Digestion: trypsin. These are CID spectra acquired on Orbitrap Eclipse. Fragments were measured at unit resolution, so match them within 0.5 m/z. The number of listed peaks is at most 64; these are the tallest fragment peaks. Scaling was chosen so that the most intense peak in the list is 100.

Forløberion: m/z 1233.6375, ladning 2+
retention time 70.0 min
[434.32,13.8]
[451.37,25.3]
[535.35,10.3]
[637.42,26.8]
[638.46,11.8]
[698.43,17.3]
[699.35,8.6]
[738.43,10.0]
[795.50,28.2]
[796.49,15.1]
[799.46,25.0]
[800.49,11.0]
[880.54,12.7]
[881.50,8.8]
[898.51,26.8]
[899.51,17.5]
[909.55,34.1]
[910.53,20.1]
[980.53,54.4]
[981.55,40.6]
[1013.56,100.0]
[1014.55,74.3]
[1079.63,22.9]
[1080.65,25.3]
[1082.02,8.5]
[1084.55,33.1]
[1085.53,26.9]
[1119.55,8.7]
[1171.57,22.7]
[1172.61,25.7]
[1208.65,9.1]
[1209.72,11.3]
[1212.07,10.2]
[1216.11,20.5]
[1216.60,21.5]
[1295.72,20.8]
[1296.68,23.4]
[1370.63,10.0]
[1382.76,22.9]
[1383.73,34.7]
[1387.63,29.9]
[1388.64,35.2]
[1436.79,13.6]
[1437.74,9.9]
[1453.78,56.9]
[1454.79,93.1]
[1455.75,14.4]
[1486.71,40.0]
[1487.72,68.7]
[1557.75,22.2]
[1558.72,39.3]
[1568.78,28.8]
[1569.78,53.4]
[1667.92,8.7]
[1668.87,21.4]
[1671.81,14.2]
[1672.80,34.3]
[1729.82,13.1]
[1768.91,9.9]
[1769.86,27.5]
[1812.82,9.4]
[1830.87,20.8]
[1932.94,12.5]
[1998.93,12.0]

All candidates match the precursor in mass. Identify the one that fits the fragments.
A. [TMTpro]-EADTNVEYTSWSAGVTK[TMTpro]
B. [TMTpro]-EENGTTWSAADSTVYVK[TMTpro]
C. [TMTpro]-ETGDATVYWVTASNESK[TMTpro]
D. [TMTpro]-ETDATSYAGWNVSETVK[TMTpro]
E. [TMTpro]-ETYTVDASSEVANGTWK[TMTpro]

E: [TMTpro]-ETYTVDASSEVANGTWK[TMTpro]. Tally of matched b and y ions: 3 for A, 3 for B, 4 for C, 6 for D and 26 for E.

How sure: secure
Peak assignments: 434.32 b1, 451.37 y1, 535.35 b2, 637.42 y2, 638.46 y2 M+1, 698.43 b3, 699.35 b3 M+1, 738.43 y3, 795.50 y4, 796.49 y4 M+1, 799.46 b4, 800.49 b4 M+1, 880.54 b5-18, 881.50 b5-18 M+1, 898.51 b5, 899.51 b5 M+1, 909.55 y5, 910.53 y5 M+1, 980.53 y6, 981.55 y6 M+1, 1013.56 b6, 1014.55 b6 M+1, 1079.63 y7, 1084.55 b7, 1085.53 b7 M+1, 1171.57 b8, 1208.65 y8, 1295.72 y9, 1382.76 y10, 1387.63 b10, 1436.79 y11-17, 1437.74 y11-17 M+1, 1453.78 y11, 1486.71 b11, 1557.75 b12, 1568.78 y12, 1667.92 y13, 1671.81 b13, 1768.91 y14, 1812.82 b15-17, 1998.93 b16-17